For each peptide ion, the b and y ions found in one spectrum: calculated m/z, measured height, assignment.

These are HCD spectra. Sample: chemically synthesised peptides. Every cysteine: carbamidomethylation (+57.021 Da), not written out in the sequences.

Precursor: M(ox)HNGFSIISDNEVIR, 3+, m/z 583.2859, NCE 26
175.119	67	y1
285.102	34	b2
288.203	58	y2
302.121	4	b5^2
315.682	12	y5^2
345.637	40	b6^2
373.196	5	y6^2
387.271	85	y3
399.145	12	b3
402.179	51	b7^2
416.712	54	y7^2
456.166	11	b4
458.721	38	b8^2
473.254	111	y8^2
502.237	35	b9^2
516.314	61	y4
529.796	6	y9^2
559.750	6	b10^2
603.234	100	b5
616.772	5	b11^2
630.357	161	y5
681.293	32	b12^2
690.266	244	b6
730.827	4	b13^2
745.384	256	y6
803.350	494	b7
832.416	999	y7
916.435	83	b8
945.500	275	y8
1003.467	6	b9
1058.584	11	y9
1118.494	7	b10
1145.616	3	y10

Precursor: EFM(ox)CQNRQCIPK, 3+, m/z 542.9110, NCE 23
147.113	78	y1
244.166	181	y2
277.118	14	b2
401.224	67	y6^2
458.245	187	y7^2
517.280	19	y4
522.274	256	y8^2
602.290	999	y9^2
645.339	17	y5
675.807	441	y10^2
749.342	18	y11^2

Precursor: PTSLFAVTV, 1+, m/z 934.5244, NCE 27
199.108	52	b2
219.134	26	y2
286.140	105	b3
389.239	7	y4
399.224	270	b4
536.308	50	y5
546.292	346	b5
617.329	999	b6
649.392	13	y6
716.398	885	b7
736.424	8	y7
817.445	261	b8

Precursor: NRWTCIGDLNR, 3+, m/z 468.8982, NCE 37
175.119	219	y1
201.627	7	y3^2
229.119	14	b3^2
271.151	152	b2
279.643	21	b4^2
289.162	94	y2
359.658	7	b5^2
402.246	554	y3
424.208	6	y7^2
457.231	82	b3
517.273	179	y4
558.278	262	b4
574.294	999	y5
687.378	199	y6
718.309	304	b5
831.393	9	b6
847.409	34	y7
1003.441	9	b8

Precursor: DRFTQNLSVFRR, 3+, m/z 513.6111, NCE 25
175.119	903	y1
272.135	197	b2
289.182	133	y4^2
332.698	249	y5^2
381.680	461	b6^2
389.240	153	y6^2
438.222	323	b7^2
446.262	218	y7^2
478.288	509	y3
510.291	307	y8^2
560.815	384	y9^2
577.357	317	y4
634.349	999	y10^2
648.310	204	b5
664.389	474	y5
682.857	941	b11^2
762.353	647	b6
875.437	111	b7

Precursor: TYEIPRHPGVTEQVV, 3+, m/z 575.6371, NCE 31
118.086	316	y1
217.155	122	y2
265.118	171	b2
394.161	308	b3
449.233	7	b7^2
507.245	45	b4
526.270	67	b9^2
575.804	195	b10^2
609.833	13	y11^2
626.328	112	b11^2
690.849	492	b12^2
730.896	15	y13^2
731.393	8	y7
754.878	999	b13^2
760.399	37	b6
804.412	129	b14^2
897.458	236	b7
1051.532	15	b9
1150.600	45	b10
1380.691	26	b12

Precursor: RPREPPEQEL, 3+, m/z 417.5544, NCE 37
132.102	713	y1
254.161	142	b2
270.156	146	b4^2
318.682	982	b5^2
367.209	146	b6^2
410.262	339	b3
431.730	999	b7^2
495.759	351	b8^2
560.281	147	b9^2
862.453	120	b7

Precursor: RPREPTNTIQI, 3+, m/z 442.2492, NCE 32
132.102	224	y1
254.161	10	b2
260.160	38	y2
270.156	21	b4^2
318.682	7	b5^2
369.206	64	b6^2
410.262	26	b3
426.228	319	b7^2
476.752	999	b8^2
533.294	317	b9^2
539.305	13	b4
597.323	221	b10^2
851.448	10	b7
952.496	13	b8
1065.580	12	b9